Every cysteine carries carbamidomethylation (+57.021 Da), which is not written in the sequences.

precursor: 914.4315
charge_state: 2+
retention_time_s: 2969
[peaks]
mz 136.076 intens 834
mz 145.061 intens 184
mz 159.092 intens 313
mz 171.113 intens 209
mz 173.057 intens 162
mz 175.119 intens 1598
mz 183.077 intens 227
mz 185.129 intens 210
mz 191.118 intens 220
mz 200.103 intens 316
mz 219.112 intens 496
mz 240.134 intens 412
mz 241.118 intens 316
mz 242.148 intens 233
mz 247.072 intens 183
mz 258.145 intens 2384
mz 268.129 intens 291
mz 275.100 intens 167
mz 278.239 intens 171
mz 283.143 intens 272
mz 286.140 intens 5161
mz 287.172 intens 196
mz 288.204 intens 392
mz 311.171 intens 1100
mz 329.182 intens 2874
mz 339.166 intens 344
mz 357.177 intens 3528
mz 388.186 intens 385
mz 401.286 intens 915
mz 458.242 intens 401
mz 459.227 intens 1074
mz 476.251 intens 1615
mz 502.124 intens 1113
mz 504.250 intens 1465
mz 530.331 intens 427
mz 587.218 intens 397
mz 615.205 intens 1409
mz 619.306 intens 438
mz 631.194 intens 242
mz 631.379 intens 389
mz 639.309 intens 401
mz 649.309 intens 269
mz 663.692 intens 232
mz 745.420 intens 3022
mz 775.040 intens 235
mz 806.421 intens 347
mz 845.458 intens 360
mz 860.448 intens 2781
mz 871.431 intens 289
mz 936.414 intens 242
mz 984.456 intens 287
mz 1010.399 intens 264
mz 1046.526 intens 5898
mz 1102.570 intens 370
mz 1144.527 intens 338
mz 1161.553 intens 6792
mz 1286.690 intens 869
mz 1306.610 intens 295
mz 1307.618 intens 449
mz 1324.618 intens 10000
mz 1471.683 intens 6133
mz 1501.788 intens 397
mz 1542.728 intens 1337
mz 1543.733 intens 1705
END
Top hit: N(+0.98)GLAFYDWDNTELIR
Confidence: high
PTMs: deamidation on N1
Chemical formula: C83H118N20O27
Error: +0.5 ppm
Intensity explained: 82%
Backbone bonds with an ion: 13 of 14
From protein: Coatomer subunit beta' (COPB2, P35606)
Fragment matches: y1 (175.119), y2 (288.204), y3 (401.286), y4 (530.331), y5 (631.379), y6 (745.420), y7 (860.448), y8 (1046.526), y9 (1161.553), y10 (1324.618), y11 (1471.683), y12 (1542.728), b2 (173.057), b3 (286.140), b4 (357.177), b5 (504.250), y9-NH3 (1144.527), y10-H2O (1306.610), b3-H2O (268.129), b4-H2O (339.166), a2 (145.061), a3 (258.145), a4 (329.182), a5 (476.251), internal GL (171.113), internal LA (185.129), internal AF-CO (191.118), internal AF (219.112), internal GLA (242.148), immonium Y (136.076), immonium W (159.092), y10-H2O M+1 (1307.618), y12 M+1 (1543.733)

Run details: The biological material was derived from Homo sapiens. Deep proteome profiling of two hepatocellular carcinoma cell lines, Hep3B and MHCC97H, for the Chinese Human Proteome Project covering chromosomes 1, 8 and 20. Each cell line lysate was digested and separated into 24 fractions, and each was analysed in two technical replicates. Conditions of this sample: run type: fraction series; strain: Hep3B; material: cells; health: hepatocellular carcinoma; method: Q Exactive, data-dependent LC-MS/MS; fraction: fraction 5. The fragmentation method was HCD.